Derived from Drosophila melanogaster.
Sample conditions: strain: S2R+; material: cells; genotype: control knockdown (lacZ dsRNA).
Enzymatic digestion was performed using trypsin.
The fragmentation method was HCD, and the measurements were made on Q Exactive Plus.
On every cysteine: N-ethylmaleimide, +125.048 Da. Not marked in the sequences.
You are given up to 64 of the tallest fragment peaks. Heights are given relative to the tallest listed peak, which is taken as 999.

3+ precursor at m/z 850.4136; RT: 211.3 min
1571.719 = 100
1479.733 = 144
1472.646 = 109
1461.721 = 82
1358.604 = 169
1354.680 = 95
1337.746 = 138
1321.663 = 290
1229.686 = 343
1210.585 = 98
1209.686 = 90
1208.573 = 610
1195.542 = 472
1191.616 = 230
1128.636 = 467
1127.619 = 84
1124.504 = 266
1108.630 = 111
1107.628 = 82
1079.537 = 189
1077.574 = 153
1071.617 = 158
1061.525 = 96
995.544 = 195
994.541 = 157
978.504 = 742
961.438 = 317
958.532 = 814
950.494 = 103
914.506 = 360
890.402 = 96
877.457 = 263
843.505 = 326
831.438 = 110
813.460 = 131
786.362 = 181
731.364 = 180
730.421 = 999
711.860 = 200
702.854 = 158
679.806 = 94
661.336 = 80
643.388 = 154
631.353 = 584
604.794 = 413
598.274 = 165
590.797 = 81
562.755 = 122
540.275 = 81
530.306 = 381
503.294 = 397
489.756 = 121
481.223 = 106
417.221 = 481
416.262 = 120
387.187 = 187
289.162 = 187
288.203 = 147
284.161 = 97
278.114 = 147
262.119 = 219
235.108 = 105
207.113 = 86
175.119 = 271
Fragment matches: 175.119 [y1+], 289.162 [y2+], 417.221 [y3+], 530.306 [y4+], 643.388 [y5+], 730.421 [y6+], 877.457 [y7+], 978.504 [y8+], 489.756 [y8++], 1077.574 [y9+], 1191.616 [y10+], 1354.680 [y11+], 890.402 [b8+], 961.438 [b9+], 481.223 [b9++], 1124.504 [b10+], 562.755 [b10++], 1195.542 [b11+], 598.274 [b11++], 1358.604 [b12+], 679.806 [b12++], 1472.646 [b13+], 1571.719 [b14+], 786.362 [b14++], 813.460 [y7-CH4SO+], 914.506 [y8-CH4SO+], 1127.619 [y10-CH4SO+], 207.113 [int AY-CO], 235.108 [int AY], 278.114 [int YN]
Peptide: SDDVRGM(ox)LAYAYNVTM(ox)SLIQNR (prob. 90%)
Mods: oxidation on M7 and oxidation on M16 | Chemical formula: C107H173N31O37S2 | Monoisotopic mass: 2548.2050 Da | Bond coverage: 14 of 21 | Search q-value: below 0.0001 | From protein: 26S proteasome non-ATPase regulatory subunit 1 (Rpn2, Q9V3P6) | Residues the ladder does not order: S1-L8